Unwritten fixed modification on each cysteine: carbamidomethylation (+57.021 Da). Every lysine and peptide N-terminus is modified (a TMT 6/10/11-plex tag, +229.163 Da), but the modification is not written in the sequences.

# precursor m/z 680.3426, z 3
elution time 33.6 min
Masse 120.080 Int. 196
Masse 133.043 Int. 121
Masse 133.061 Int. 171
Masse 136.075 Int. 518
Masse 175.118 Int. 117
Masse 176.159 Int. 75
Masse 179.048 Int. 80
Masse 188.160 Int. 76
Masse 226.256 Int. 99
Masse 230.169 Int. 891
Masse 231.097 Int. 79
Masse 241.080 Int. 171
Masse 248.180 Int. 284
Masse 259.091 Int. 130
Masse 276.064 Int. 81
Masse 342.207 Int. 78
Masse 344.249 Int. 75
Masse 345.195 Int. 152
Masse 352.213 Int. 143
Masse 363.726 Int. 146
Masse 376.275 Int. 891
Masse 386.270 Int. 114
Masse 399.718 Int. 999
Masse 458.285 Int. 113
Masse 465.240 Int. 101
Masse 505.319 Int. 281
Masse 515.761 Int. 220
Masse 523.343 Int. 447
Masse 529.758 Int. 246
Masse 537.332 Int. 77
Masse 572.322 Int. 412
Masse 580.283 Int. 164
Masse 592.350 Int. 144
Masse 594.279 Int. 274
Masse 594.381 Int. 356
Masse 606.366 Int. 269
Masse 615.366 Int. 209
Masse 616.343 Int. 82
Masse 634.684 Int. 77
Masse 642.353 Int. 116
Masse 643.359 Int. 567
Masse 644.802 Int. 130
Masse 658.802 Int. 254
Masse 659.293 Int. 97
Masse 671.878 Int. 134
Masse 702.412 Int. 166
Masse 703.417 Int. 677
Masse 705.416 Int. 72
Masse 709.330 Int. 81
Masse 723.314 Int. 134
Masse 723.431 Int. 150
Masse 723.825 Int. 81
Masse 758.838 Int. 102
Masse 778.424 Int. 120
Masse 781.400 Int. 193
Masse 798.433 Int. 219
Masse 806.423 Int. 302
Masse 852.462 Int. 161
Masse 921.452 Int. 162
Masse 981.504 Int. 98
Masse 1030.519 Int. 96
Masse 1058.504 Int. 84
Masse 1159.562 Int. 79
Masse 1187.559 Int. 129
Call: RPAEDMEEEQ(+0.98)AFK
Estimated confidence: high, 99%
Other possibilities: -
Elemental formula: C82[13C]8H141N19[15N]2O30S | Bond coverage: 10 of 12 | Protein: Heterogeneous nuclear ribonucleoprotein K (HNRNPK, P61978) | Position in protein: 22-34 | Precursor neutral mass: 2038.006 Da
Identified fragments: {"imm. F": 120.080, "whole tag": 230.169, "b4 2+": 342.207, "y1": 376.275, "b1": 386.270, "b5 2+": 399.718, "b6 2+": 465.240, "y2": 523.343, "b7 2+": 529.758, "b3-NH3": 537.332, "b8 2+": 594.279, "y3": 594.381, "b9 2+": 658.802, "y4-H2O": 705.416, "b10 2+": 723.314, "y4": 723.431, "b11 2+": 758.838, "b5-NH3": 781.400, "b5": 798.433, "y5": 852.462, "y6": 981.504, "a7": 1030.519, "b7": 1058.504, "a8": 1159.562, "b8": 1187.559}

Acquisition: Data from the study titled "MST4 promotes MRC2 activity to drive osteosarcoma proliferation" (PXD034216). Sampled organism(s): Homo sapiens. Conditions of this sample: strain: SaOS-2; material: osteosarcoma cells; tmt mix: MST4 overexpression and empty vector control, three replicates each. Cleaved with trypsin. Acquired on Orbitrap Fusion with HCD.